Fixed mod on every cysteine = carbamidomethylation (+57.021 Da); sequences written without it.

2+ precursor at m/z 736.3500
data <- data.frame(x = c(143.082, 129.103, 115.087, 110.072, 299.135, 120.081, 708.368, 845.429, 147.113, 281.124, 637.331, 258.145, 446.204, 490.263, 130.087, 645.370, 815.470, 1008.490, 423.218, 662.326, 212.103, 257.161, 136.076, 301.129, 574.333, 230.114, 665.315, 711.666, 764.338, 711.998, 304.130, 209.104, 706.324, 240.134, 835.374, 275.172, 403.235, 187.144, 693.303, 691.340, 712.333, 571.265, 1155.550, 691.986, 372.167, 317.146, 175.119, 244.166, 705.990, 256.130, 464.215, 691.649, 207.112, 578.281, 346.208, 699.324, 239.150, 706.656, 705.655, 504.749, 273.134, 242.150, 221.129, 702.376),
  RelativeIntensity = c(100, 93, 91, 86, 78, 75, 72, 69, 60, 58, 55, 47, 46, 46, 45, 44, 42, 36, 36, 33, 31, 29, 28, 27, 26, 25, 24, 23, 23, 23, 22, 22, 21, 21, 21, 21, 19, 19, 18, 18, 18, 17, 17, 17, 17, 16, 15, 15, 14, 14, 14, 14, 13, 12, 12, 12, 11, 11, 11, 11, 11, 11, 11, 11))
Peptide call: [Carbamyl]-VSSFYHAFSGAQK - 0.99
Explained intensity: 71%; Backbone bonds with an ion: 11 of 12; Measured neutral mass: 1470.685 Da
Matched peaks: immonium H at 110.072; a_1 at 115.087; immonium F at 120.081; y_1-H2O at 129.103; y_1-NH3 at 130.087; immonium Y at 136.076; b_1 at 143.082; y_1 at 147.113; int(HA) at 209.104; b_2-H2O at 212.103; b_2 at 230.114; y_2-H2O at 257.161; y_2-NH3 at 258.145; int(YH-CO) at 273.134; y_2 at 275.172; b_3-H2O at 299.135; int(YH) at 301.129; b_3 at 317.146; y_3 at 346.208; int(YHA) at 372.167; y_8^2 at 423.218; b_4-H2O at 446.204; b_4 at 464.215; y_5 at 490.263; y_9^2 at 504.749; y_10^2 at 578.281; y_6 at 637.331; y_12^2 at 665.315; y_7-NH3 at 691.340; y_7 at 708.368; b_6 at 764.338; b_7 at 835.374; y_8 at 845.429; y_9 at 1008.490; y_10 at 1155.550

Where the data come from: Sampled organism(s): Homo sapiens. Sample details: material: lung tissue; clinical group: adjacent non-tumor lung; method: label-free LC-MS/MS, Q Exactive, basic reversed-phase fractionation; fraction: bRPLC fraction 12. Acquired with HCD fragmentation.